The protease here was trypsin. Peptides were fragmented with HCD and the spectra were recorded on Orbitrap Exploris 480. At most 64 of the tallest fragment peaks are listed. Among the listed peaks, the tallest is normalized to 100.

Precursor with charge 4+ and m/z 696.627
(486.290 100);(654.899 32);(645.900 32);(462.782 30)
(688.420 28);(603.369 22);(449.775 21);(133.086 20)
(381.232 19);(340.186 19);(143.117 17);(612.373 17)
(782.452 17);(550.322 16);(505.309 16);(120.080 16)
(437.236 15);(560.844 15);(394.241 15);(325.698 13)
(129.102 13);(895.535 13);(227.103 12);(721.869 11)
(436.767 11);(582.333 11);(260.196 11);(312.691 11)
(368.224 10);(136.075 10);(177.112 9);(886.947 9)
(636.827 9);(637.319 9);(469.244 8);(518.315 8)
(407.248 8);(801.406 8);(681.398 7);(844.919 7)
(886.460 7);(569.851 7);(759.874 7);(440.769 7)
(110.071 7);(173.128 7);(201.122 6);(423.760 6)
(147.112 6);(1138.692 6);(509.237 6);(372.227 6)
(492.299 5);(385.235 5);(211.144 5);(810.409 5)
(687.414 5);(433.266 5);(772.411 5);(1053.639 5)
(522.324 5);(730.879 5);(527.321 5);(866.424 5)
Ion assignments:
y1	147.112
y5	469.244
y6	582.333
y7	681.398
y8	782.452
y9	895.535
b12^2	636.827
b14^2	730.879
b16^2	844.919
b22^3	772.411
y1-H2O	129.102
b14-H2O^2	721.869
b17-H2O^2	886.460
b17-NH3^2	886.947
a2	143.117
H immonium	110.071
Best match: GIPVDRHPETGISTVETVLTVLHAGGK (confidence 0.90)
PTMs: none
Formula: C122H203N35O39
Calculated monoisotopic mass: 2782.4977 Da
Backbone bonds with an ion: 9 of 26
Order taken from the database: G1-I12, S13-T14, V15-E16, T17-V18, H23-G26